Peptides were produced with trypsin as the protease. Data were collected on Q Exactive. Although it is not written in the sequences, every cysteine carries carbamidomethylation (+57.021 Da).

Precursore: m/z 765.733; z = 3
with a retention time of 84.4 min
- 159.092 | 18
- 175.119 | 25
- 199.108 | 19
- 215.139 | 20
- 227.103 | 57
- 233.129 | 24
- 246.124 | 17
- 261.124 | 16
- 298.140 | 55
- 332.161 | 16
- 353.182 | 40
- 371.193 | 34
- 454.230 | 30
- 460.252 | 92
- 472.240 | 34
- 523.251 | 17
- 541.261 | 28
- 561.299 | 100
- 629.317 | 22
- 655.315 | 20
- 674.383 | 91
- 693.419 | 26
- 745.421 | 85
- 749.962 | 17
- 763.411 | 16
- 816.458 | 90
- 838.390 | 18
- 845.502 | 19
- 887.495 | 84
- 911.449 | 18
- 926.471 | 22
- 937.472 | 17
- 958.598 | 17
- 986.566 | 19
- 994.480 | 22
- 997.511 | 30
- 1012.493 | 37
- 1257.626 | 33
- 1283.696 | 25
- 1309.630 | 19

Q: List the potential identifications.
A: EIQTPEGGVTPEAVAAALTPSTR
Confidence in the match: confident

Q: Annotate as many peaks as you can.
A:
175.119  y1
199.108  int TP
215.139  a2
227.103  int PE
298.140  int PEA
353.182  b3-18
371.193  b3
454.230  b4-18
460.252  y4
472.240  b4
541.261  int PEGGVT
561.299  y5
674.383  y6
745.421  y7
816.458  y8
887.495  y9
911.449  b9
986.566  y10
994.480  b10-18
1012.493  b10
1283.696  y13
1309.630  b13

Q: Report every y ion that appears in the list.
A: y1, y4, y5, y6, y7, y8, y9, y10 and y13.

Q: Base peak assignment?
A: Assignment for m/z 561.299: y5, i.e. the last 5 residues (TPSTR), charge 1+.

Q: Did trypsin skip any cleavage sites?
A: It has none.